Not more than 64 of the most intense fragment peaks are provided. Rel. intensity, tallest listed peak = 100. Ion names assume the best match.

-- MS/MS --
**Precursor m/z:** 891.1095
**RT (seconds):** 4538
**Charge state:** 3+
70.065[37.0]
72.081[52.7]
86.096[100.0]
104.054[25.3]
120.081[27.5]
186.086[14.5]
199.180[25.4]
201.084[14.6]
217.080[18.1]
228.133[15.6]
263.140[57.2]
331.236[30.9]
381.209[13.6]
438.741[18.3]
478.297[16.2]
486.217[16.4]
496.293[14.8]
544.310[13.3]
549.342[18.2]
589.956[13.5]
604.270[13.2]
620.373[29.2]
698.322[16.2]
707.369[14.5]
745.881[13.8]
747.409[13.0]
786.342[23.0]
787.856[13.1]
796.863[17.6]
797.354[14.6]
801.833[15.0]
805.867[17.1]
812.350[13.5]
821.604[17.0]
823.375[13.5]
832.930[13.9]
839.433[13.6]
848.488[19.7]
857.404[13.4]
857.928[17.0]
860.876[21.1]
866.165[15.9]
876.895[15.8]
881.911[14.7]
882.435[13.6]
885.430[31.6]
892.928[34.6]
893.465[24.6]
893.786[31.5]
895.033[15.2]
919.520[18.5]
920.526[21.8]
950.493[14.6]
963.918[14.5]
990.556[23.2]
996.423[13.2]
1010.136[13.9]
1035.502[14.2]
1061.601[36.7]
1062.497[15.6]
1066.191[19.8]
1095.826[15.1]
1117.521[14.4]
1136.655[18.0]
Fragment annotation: 331.236 (y3 +LAK), 478.297 (y4 +F), 549.342 (y5 +A), 620.373 (y6 +A), 848.488 (y8 +DL), 919.520 (y9 +A), 990.556 (y10 +A), 1061.601 (y11 +A), 486.217 (b5), 950.493 (b9), 698.322 (b14 2+), 805.867 (b16 2+ +NT), 876.895 (b18 2+ +AA), 796.863 (b16-H2O 2+), 797.354 (b16-NH3 2+), 885.430 (precursor-NH3 3+), 228.133 (int IGG), 72.081 (Imm-V), 86.096 (Imm-L/I), 120.081 (Imm-F)
Top hit: DGVDVLHTIGGDDTNTAAADLAAFLAK 90%
Intensity explained: 40%; Cleavages seen: 11 of 26; Species: Methylotuvimicrobium alcaliphilum; Observed mass: 2670.307 Da; Stretches of unproven order: D1-V5, L6-I9, G10-T14, N15-T16, D20-L21, L25-K27

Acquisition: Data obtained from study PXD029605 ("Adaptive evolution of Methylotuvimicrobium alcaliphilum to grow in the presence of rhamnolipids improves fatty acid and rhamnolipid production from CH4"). Origin (species): Methylotuvimicrobium alcaliphilum 20Z. Sample conditions: material: cells; medium: Pi medium with methane. The protease here was trypsin. Which instrument? 6550 iFunnel Q-TOF LC/MS.